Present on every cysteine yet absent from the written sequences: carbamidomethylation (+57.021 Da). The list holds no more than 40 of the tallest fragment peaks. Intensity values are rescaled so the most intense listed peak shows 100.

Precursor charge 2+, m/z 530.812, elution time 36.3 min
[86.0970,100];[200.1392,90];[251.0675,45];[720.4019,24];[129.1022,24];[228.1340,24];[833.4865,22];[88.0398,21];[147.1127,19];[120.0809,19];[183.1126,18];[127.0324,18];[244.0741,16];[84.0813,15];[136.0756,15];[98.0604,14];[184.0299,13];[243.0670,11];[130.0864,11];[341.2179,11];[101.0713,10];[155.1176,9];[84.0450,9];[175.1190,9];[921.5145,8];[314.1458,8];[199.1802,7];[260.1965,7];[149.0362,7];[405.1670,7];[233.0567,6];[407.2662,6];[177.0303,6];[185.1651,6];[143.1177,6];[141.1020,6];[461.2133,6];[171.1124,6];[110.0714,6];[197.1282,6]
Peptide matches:
- NLLGQQFLK (prob. 0.98)
Monoisotopic mass: 1059.6077 Da
Explained intensity: 62%
Cleavages seen: 5 of 8
Residues the ladder does not order: N1-L2, G4-Q6
Peak assignments: immonium L/I (86.10), a2 (200.14), y6 (720.40), y1-H2O (129.10), b2 (228.13), y7 (833.49), y1 (147.11), immonium F (120.08), immonium K-NH3 (84.08), y1-NH3 (130.09), b3 (341.22), immonium Q (101.07), immonium Q-NH3 (84.05), int(GQQ) (314.15), y2 (260.20), y3 (407.27), int(LG-CO) (143.12), int(GQQF) (461.21), int(LG) (171.11)

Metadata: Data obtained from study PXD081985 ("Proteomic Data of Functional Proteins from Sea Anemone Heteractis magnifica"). Conditions of this sample: organism: Heteractis magnifica; material: tentacle tissue. Digestion protease: trypsin. Acquisition: HCD on Q Exactive.